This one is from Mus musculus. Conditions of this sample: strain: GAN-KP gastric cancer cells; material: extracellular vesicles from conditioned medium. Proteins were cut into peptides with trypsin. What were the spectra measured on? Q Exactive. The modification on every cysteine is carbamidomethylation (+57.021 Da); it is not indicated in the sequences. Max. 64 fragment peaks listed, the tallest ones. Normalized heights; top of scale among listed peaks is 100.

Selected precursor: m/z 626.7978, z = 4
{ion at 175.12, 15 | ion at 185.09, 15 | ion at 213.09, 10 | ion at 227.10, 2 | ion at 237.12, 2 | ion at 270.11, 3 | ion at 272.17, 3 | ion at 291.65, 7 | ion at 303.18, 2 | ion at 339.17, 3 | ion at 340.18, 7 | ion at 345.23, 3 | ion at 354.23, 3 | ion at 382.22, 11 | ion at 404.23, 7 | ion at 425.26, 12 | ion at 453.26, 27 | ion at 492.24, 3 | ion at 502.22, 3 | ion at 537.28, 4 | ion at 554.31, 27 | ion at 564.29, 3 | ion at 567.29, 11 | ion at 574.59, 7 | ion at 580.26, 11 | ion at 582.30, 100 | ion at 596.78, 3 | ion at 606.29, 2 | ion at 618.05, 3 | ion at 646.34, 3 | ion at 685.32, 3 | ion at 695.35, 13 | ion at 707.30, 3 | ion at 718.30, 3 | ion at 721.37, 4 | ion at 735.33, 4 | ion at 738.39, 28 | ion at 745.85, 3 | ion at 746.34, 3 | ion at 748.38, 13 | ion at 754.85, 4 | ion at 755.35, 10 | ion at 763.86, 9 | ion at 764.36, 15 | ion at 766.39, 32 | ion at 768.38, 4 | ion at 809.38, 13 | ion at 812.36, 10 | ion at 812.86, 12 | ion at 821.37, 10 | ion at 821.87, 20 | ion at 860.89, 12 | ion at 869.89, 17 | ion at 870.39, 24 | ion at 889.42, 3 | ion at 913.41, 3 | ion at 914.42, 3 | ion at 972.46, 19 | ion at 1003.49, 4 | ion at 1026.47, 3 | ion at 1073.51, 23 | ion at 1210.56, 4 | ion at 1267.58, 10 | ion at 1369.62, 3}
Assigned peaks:
| m/z | ion |
|---|---|
| 175.12 | y1 |
| 185.09 | int. PS |
| 213.09 | int. PD |
| 227.10 | int. EP |
| 270.11 | int. PDG |
| 291.65 | b6^2+ |
| 303.18 | y2 |
| 339.17 | y5-H2O^2+ |
| 340.18 | b7^2+ |
| 354.23 | a4 |
| 382.22 | b4 |
| 404.23 | y3 |
| 425.26 | a5 |
| 453.26 | b5 |
| 554.31 | a6 |
| 564.29 | b6-H2O |
| 567.29 | y4 |
| 580.26 | y15^3+ |
| 582.30 | b6 |
| 596.78 | y9-H2O^2+ |
| 695.35 | y5 |
| 735.33 | y12^2+ |
| 738.39 | a8 |
| 748.38 | b8-H2O |
| 754.85 | y13-H2O^2+ |
| 755.35 | y13-NH3^2+ |
| 763.86 | y13^2+ |
| 764.36 | y13^2+ isotope |
| 766.39 | b8 |
| 809.38 | y6 |
| 812.36 | y14-H2O^2+ |
| 812.86 | y14-NH3^2+ |
| 821.37 | y14^2+ |
| 821.87 | y14^2+ isotope |
| 860.89 | y15-H2O^2+ |
| 869.89 | y15^2+ |
| 870.39 | y15^2+ isotope |
| 913.41 | y16^2+ |
| 972.46 | y7 |
| 1073.51 | y8 |
| 1210.56 | y9 |
| 1267.58 | y10 |
Candidate sequences:
  RPGAAEPSPDGTTGHTYNQYTQR (99%)
Modified residues: none
Theoretical neutral mass: 2503.1476 Da
Precursor mass error: +5.8 ppm
Cleavages seen: 18 of 22
Precursor neutral mass: 2503.162 Da
Order not fixed by the main ion series: R1-A4